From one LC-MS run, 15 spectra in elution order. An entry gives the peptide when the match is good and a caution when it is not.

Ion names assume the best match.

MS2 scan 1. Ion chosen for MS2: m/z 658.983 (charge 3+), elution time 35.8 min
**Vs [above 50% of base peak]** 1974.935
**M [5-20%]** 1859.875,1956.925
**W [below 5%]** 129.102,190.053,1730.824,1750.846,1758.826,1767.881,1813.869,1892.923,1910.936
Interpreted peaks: 190.053 (b1); 1730.824 (a14); 1758.826 (b14); 1767.881 (y15-H2O); 1859.875 (b15); 1974.935 (precursor)
Peptide: [Acetyl]-M[Oxidation]QSNKTFNLEKQNHTP
How sure: 60%
Competing matches: another sequence or form 40%
Precursor neutral mass: 1973.927 Da

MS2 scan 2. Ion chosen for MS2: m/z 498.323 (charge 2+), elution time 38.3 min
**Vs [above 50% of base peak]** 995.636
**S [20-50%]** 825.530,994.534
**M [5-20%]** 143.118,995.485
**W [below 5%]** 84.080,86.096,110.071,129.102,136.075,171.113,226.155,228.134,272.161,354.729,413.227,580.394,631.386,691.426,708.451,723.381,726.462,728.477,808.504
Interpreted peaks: 84.080 (K-NH3 immonium); 86.096 (L/I immonium); 143.118 (a2); 171.113 (b2); 228.134 (y2-H2O); 580.394 (int(PKRVV)); 708.451 (int(PKRVVQ)); 728.477 (y6); 808.504 (y7-NH3); 825.530 (y7); 995.636 (precursor)
Peptide: GLPKRVVQV
How sure: 90%
Precursor neutral mass: 994.631 Da

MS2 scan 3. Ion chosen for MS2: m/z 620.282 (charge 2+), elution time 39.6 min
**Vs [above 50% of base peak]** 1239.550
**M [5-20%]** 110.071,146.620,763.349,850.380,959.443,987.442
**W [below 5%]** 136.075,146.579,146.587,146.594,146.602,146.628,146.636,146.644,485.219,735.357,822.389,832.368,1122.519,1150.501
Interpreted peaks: 110.071 (H immonium); 136.075 (Y immonium); 485.219 (b7-H2O^2+); 735.357 (a5); 763.349 (b5); 822.389 (a6); 832.368 (b6-H2O); 850.380 (b6); 959.443 (a7); 987.442 (b7); 1122.519 (a8); 1150.501 (b8); 1239.550 (precursor)
Peptide: RQWYESHYA
How sure: 99%
Precursor neutral mass: 1238.549 Da

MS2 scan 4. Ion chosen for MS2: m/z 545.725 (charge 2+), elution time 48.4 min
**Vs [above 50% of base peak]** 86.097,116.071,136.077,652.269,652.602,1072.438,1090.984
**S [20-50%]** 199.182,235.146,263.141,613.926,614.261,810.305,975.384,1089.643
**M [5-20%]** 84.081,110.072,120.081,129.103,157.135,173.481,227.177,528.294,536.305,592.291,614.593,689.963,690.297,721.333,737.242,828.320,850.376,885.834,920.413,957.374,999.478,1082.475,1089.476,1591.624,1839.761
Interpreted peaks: 116.071 (y1); 136.077 (Y immonium); 235.146 (a2); 263.141 (b2); 810.305 (y7-H2O); 828.320 (y7); 957.374 (b8-H2O); 975.384 (b8)
Peptide: YVYGEDM[Oxidation]TP
How sure: 90%
Precursor neutral mass: 1089.435 Da

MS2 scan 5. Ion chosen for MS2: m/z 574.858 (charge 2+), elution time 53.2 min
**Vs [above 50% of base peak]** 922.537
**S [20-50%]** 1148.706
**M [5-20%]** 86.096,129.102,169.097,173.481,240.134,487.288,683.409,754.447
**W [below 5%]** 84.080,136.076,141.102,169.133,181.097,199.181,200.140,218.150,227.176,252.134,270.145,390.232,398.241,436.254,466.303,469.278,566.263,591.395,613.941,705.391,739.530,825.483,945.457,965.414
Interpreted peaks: 84.080 (K-NH3 immonium); 86.096 (L/I immonium); 141.102 (int(PA-CO)); 169.097 (int(PA)); 199.181 (a2); 200.140 (y2-H2O); 218.150 (y2); 227.176 (b2); 240.134 (int(PAA)); 252.134 (int(PTA-H2O)); 270.145 (int(PTA)); 390.232 (y4); 398.241 (int(PTAK)); 436.254 (int(PAAPV)); 466.303 (b5); 469.278 (y5-H2O); 487.288 (y5); 683.409 (y7); 754.447 (y8); 825.483 (y9); 922.537 (y10); 1148.706 (precursor)
Peptide: LLPAAPVPTAKA
How sure: 99%
Precursor neutral mass: 1147.701 Da

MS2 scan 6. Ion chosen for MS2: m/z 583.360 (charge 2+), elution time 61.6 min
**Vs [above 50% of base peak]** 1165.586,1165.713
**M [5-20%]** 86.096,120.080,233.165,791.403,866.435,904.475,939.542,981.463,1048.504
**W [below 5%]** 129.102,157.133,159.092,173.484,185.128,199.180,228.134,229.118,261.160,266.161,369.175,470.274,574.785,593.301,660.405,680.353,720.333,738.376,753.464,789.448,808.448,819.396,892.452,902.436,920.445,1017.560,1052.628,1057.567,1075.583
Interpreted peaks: 86.096 (L/I immonium); 159.092 (W immonium); 199.180 (a2); 470.274 (y7^2+); 753.464 (y6); 939.542 (y7); 1052.628 (y8); 1165.713 (precursor)
Peptide: LLWDKIHKL
How sure: 90%
Precursor neutral mass: 1164.705 Da
Looks chimeric with: FLDETLRSLA [z=2] - 261.160 (b2); 660.405 (y6); 789.448 (y7); 904.475 (y8); 1017.560 (y9); 1075.583 (b9)

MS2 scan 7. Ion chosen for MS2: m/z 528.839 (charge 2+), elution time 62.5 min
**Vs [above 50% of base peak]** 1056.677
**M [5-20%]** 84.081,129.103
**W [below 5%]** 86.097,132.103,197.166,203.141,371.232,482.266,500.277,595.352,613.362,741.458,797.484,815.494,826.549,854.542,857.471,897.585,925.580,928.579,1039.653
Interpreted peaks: 84.081 (K-NH3 immonium); 86.097 (L/I immonium); 132.103 (y1); 203.141 (y2); 371.232 (b3); 482.266 (b4-H2O); 500.277 (b4); 741.458 (b6); 797.484 (y7-H2O); 815.494 (y7); 826.549 (a7); 854.542 (b7); 897.585 (a8); 925.580 (b8); 928.579 (y8); 1056.677 (precursor)
Peptide: KLEEKLLAL
How sure: 85%
Competing matches: another sequence or form 15%
Precursor neutral mass: 1055.663 Da

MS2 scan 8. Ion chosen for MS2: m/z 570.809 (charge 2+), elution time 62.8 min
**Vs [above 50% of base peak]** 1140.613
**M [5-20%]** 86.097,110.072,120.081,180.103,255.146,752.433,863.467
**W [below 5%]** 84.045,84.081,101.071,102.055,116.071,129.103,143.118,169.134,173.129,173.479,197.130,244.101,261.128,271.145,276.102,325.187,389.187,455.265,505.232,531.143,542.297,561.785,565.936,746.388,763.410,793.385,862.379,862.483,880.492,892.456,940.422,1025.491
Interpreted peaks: 84.045 (Q-NH3 immonium); 86.097 (L/I immonium); 101.071 (Q immonium); 110.072 (H immonium); 197.130 (b2-CH4SO); 255.146 (y2); 261.128 (b2); 325.187 (b3-CH4SO); 389.187 (b3); 455.265 (y4); 542.297 (y5); 752.433 (y7); 862.483 (y8-H2O); 863.467 (y8-NH3); 880.492 (y8); 1140.613 (precursor)
Peptide: LM[Oxidation]QPLSSIHV
How sure: 99%
Precursor neutral mass: 1139.603 Da

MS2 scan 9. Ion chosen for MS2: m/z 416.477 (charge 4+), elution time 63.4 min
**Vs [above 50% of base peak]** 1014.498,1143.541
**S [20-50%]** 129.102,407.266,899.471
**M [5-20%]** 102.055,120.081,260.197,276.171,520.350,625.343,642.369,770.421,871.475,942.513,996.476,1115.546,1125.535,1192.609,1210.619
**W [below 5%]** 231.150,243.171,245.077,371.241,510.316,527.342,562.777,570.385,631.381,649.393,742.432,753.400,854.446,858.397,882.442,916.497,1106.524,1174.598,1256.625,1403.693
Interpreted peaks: 102.055 (E immonium); 120.081 (F immonium); 243.171 (y2-NH3); 245.077 (int(ED)); 260.197 (y2); 276.171 (int(FK)); 371.241 (b3); 407.266 (y3); 510.316 (b4-NH3); 520.350 (y4); 527.342 (b4); 625.343 (b5-NH3); 631.381 (y5-H2O); 642.369 (b5); 649.393 (y5); 742.432 (a6); 753.400 (b6-NH3); 770.421 (b6); 871.475 (a7); 882.442 (b7-NH3); 899.471 (b7); 1014.498 (b8); 1115.546 (a9); 1125.535 (b9-H2O); 1143.541 (b9); 1256.625 (b10); 1403.693 (b11)
Peptide: RTLRDQEDEIFKL
How sure: 99%
Precursor neutral mass: 1661.879 Da

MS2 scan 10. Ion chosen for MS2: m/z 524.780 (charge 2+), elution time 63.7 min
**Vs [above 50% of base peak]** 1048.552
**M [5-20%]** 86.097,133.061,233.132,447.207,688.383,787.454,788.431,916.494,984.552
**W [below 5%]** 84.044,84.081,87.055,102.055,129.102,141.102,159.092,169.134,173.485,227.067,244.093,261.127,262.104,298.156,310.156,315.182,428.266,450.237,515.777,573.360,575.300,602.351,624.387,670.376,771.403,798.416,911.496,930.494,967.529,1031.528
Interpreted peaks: 84.044 (E-H2O immonium); 84.081 (K-NH3 immonium); 86.097 (L/I immonium); 87.055 (N immonium); 102.055 (E immonium); 133.061 (y1); 159.092 (W immonium); 233.132 (a2); 244.093 (y2-H2O); 261.127 (b2); 262.104 (y2); 315.182 (int(WK)); 428.266 (int(LWK)); 447.207 (b3); 450.237 (b7-NH3^2+); 515.777 (precursor-H2O^2+); 575.300 (b4); 602.351 (y5); 624.387 (b5-CH4SO); 670.376 (b5-H2O); 688.383 (b5); 771.403 (y6-NH3); 787.454 (b6); 788.431 (y6); 916.494 (b7); 1048.552 (precursor)
Peptide: M[Oxidation]LWKLVEN
How sure: 99%
Precursor neutral mass: 1047.545 Da

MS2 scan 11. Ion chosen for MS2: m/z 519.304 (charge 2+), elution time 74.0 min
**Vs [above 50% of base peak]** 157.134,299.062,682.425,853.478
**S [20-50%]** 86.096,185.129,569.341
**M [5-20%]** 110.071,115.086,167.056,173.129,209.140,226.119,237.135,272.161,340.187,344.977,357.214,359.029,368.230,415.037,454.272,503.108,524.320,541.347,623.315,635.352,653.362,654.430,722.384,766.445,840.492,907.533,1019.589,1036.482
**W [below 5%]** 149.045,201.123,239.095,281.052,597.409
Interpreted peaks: 86.096 (L/I immonium); 110.071 (H immonium); 157.134 (a2); 173.129 (int(IS-CO)); 185.129 (b2); 201.123 (int(IS)); 209.140 (int(VH-CO)); 237.135 (int(VH)); 272.161 (b3); 368.230 (y3); 524.320 (y5); 635.352 (y6-H2O); 653.362 (y6); 766.445 (y7); 853.478 (y8)
Peptide: AISLEGVHVI
How sure: 99%
Precursor neutral mass: 1036.593 Da
Looks chimeric with: VVDVRIPQL [z=2] - 357.214 (y3); 569.341 (b5); 682.425 (b6); 840.492 (y7); 907.533 (b8)

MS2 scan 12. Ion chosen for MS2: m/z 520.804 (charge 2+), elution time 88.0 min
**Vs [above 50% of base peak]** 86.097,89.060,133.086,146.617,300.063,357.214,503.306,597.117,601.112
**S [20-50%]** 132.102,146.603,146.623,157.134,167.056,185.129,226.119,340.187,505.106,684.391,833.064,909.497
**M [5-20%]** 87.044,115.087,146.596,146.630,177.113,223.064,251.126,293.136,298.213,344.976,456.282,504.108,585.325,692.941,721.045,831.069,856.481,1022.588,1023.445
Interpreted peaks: 86.097 (L/I immonium); 132.102 (y1); 157.134 (a2); 185.129 (b2); 298.213 (b3); 340.187 (y3-NH3); 357.214 (y3); 456.282 (b5); 585.325 (b6); 684.391 (b7); 856.481 (y8); 909.497 (b9)
Peptide: ALLASEVPQL
How sure: 99%
Precursor neutral mass: 1039.593 Da

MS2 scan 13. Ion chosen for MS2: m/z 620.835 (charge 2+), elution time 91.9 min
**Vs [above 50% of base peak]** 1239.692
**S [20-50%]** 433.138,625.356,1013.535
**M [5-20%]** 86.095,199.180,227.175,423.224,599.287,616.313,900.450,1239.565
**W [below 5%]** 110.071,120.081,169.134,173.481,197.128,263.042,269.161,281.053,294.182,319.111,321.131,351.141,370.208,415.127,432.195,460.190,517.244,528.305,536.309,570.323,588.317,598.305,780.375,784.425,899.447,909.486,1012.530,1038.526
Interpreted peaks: 86.095 (L/I immonium); 294.182 (int(VPP)); 423.224 (int(PPVE)); 517.244 (b5); 528.305 (y5); 536.309 (int(PPVEL)); 588.317 (a6); 598.305 (b6-H2O); 599.287 (b6-NH3); 616.313 (b6); 625.356 (y6); 909.486 (b9); 1038.526 (b10)
Peptide: AMSNLVPPVELA
How sure: 90%
Precursor neutral mass: 1239.655 Da
Looks chimeric with: LILDDVSLTHL [z=2] - 227.175 (b2); 269.161 (y2); 370.208 (y3); 570.323 (y5); 784.425 (y7); 899.447 (y8); 1012.530 (y9)

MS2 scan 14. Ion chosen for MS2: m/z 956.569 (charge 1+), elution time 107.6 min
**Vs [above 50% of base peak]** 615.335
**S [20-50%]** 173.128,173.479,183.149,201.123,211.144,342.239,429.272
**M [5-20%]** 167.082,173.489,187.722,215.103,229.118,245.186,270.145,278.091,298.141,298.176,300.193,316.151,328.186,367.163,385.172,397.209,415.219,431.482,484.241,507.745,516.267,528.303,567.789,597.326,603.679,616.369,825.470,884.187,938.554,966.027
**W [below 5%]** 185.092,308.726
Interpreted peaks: 167.082 (int(SP-H2O)); 173.128 (a2); 183.149 (int(PL-CO)); 185.092 (int(SP)); 201.123 (b2); 211.144 (int(PL)); 215.103 (int(VD)); 229.118 (int(DL)); 245.186 (y2); 298.141 (int(DLS-H2O)); 298.176 (int(LSP)); 300.193 (b3); 316.151 (int(DLS)); 328.186 (int(IVD)); 342.239 (y3); 397.209 (b4-H2O); 415.219 (b4); 429.272 (y4); 528.303 (b5); 597.326 (b6-H2O); 615.335 (b6); 825.470 (b8); 938.554 (precursor-H2O)
Peptide: SIVDLSPLI
How sure: 99%
Precursor neutral mass: 955.562 Da

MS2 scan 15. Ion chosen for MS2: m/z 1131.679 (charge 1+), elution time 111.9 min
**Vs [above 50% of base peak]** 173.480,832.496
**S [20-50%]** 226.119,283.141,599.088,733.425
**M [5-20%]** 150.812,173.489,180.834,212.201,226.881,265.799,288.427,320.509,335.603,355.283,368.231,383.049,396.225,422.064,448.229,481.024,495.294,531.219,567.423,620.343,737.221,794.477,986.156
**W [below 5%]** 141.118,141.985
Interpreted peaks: 283.141 (int(PQG)); 396.225 (int(LPQG)); 495.294 (int(PQGIV)); 620.343 (b6); 733.425 (b7); 794.477 (y8); 832.496 (b8)
Peptide: [Gln->pyro-Glu]-QLLPQGIVPAL
How sure: 90%
Precursor neutral mass: 1130.672 Da

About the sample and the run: This sample is of Homo sapiens origin. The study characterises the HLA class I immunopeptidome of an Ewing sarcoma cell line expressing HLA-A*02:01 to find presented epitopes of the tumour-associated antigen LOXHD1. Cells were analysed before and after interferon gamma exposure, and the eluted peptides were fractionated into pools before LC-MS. Sample details: run type: fraction series; strain: SK-N-MC expressing HLA-A*02:01; material: cells; health: Ewing sarcoma; treatment: untreated; extract: HLA class I peptides (bb7.2 immunoprecipitation); fraction: 6. The peptides under study were measured in the absence of a protease digestion step. Measured on Orbitrap Fusion.